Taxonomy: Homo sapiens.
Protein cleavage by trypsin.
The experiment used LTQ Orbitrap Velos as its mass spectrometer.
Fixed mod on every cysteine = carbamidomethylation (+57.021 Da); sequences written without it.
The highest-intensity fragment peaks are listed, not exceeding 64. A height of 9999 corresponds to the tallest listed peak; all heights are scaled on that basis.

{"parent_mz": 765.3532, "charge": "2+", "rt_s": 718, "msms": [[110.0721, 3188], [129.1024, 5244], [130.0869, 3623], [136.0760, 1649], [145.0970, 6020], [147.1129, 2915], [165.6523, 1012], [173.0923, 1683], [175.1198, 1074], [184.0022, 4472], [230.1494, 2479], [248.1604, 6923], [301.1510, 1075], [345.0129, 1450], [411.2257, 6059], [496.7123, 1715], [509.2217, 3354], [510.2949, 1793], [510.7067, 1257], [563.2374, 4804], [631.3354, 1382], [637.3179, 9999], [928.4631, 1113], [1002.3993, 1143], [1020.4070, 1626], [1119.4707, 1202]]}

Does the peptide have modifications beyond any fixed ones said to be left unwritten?
Negative.

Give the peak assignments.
{"110.0721": "immonium H", "129.1024": "y1-H2O", "130.0869": "y1-NH3", "136.0760": "immonium Y", "145.0970": "a2", "147.1129": "y1", "173.0923": "b2", "230.1494": "y2-H2O", "248.1604": "y2", "301.1510": "b3", "411.2257": "y3", "510.2949": "y4", "510.7067": "b10²⁺", "928.4631": "y8", "1002.3993": "b10-H2O", "1020.4070": "b10", "1119.4707": "b11"}

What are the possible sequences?
TAQEGDHGSHVYTK (0.99)

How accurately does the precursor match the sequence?
Using the theoretical m/z of 765.3526, one obtains an error of +0.8 ppm.

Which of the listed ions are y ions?
y1, y2, y3, y4 and y8.

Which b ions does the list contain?
b2, b3, b10 and b11.

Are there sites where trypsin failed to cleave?
No, none.